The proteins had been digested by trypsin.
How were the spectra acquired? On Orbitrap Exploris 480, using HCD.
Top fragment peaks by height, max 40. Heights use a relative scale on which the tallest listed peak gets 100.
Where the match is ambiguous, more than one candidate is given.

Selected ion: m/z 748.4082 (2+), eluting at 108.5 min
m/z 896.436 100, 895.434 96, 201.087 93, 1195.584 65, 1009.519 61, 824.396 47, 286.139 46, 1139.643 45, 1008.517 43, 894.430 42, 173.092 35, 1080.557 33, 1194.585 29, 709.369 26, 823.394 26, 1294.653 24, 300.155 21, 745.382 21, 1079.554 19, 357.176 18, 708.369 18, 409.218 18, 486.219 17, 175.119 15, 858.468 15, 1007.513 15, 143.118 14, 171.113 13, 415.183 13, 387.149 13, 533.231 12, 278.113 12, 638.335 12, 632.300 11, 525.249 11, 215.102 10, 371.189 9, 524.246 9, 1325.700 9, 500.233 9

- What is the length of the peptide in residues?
  It has 15 residues.

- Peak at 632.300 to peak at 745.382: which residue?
  The gap comes to 113.082. The residue that fits is leucine or isoleucine (L/I), residue mass 113.084.

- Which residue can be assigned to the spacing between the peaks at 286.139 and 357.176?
  The residue mass of alanine (A) is 71.037, which matches the gap of 71.037.

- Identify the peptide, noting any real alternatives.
  AVDAPALILVGDADR (99%)

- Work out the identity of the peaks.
  b3 286.139; y11 1139.643; y7 745.382; b4 357.176; y1 175.119; y8 858.468; a2 143.118; b2 171.113; y5 533.231; y6 632.300; y13 1325.700
Looks chimeric with: AEVDALADALDYAR (2+, m/z 746.87): b2 201.087; b3 300.155; y3 409.218; b4 415.183; b5 486.219; y4 524.246; y6 708.369; y7 823.394; y8 894.430; y9 1007.513